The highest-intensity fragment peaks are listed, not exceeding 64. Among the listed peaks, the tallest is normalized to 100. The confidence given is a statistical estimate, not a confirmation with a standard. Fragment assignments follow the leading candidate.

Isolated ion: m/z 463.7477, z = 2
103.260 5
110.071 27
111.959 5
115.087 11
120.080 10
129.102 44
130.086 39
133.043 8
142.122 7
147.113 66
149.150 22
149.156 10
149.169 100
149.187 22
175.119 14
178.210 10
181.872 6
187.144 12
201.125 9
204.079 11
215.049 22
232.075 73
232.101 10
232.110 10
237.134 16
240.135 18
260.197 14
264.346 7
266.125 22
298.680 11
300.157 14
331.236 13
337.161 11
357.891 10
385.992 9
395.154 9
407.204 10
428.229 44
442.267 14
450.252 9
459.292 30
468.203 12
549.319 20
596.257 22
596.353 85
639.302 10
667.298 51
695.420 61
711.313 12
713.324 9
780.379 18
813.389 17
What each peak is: y1 = 147.11, y2 = 260.20, y3 = 331.24, y4 = 459.29, y5 = 596.35, y5++ = 298.68, y6 = 695.42, y7++ = 428.23, b2 = 232.08, b4 = 468.20, b5 = 596.26, b6 = 667.30, b7 = 780.38, y1-H2O = 129.10, y1-NH3 = 130.09, y4-NH3 = 442.27, a2 = 204.08, a6 = 639.30, int VH = 237.13, int HQ = 266.13, int HQA = 337.16, imm. H = 110.07, imm. C(cam) = 133.04
Putative IDs:
  AC(+57.02)VHQALK (confidence 99%)
Mass error: +0.5 ppm
Bonds covered: 7 of 7
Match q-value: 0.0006
Neutral mass: 925.481 Da
Cleavage: one end was not made by the enzyme
Stretches of unproven order: none

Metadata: The sample was prepared from Macaca mulatta. The sample: material: depleted plasma; health: cortical injury of primary motor cortex; time: 14 days after injury (before second infusion). The enzyme used for digestion was trypsin. Instrument = Orbitrap Fusion Lumos; fragmentation = HCD.